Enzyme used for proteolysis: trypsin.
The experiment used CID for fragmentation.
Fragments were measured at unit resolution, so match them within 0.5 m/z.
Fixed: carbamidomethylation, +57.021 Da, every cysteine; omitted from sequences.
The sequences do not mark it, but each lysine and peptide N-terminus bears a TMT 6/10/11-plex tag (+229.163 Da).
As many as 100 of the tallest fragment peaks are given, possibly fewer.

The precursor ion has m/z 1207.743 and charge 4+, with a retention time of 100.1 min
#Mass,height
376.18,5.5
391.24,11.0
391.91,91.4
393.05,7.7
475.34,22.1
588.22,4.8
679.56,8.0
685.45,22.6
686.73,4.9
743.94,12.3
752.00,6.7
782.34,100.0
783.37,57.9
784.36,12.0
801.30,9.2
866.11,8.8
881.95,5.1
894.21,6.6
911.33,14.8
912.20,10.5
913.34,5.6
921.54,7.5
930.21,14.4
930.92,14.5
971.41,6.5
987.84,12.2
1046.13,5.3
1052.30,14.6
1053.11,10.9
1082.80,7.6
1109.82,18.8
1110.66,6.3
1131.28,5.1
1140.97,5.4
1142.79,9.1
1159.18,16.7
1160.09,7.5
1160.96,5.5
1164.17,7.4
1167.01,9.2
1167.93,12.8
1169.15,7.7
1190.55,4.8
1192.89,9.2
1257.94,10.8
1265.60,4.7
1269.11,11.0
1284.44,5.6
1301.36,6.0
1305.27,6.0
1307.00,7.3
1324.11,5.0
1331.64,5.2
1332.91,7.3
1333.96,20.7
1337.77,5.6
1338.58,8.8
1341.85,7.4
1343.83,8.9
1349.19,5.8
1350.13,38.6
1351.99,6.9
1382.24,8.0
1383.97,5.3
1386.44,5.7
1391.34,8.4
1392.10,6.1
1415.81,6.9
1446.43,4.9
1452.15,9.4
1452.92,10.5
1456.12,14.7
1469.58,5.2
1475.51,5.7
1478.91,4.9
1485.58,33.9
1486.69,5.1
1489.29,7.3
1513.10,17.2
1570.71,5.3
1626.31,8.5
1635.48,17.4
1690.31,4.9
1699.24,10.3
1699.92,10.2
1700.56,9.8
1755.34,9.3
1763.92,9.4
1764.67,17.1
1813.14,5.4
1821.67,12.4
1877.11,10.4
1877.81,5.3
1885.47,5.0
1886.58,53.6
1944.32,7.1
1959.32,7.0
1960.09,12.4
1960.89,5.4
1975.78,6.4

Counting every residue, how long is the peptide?
The peptide is 34 residues long.

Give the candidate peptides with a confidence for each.
KEDS[+79.9663]DEDEDEEDEDDSDEDEDDEEEDEFEPPIVK
Estimated confidence: firm

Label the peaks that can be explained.
  376.18 y1
  391.91 y5++
  475.34 y2
  588.22 y3
  679.56 b7++
  685.45 y4
  743.94 b8++
  782.34 y5
  783.37 y5 iso1
  801.30 b9++
  866.11 b10++
  911.33 y6
  912.20 y6 iso1
  930.21 b11++
  987.84 b12++
  1052.30 b13++
  1109.82 b14++
  1332.91 b18++
  1469.58 b8-NH3
  1485.58 y23++
  1699.24 b24++
  1763.92 b25++
  1877.11 b27-NH3++ or b27-H2O++
  1885.47 b27++
  1959.32 b28++

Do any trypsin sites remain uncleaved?
The sequence shows 1: after K1.

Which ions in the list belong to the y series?
y1, y2, y3, y4, y5, y6 and y23.

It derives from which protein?
Nucleolin (Ncl, P09405), residues 142 to 175.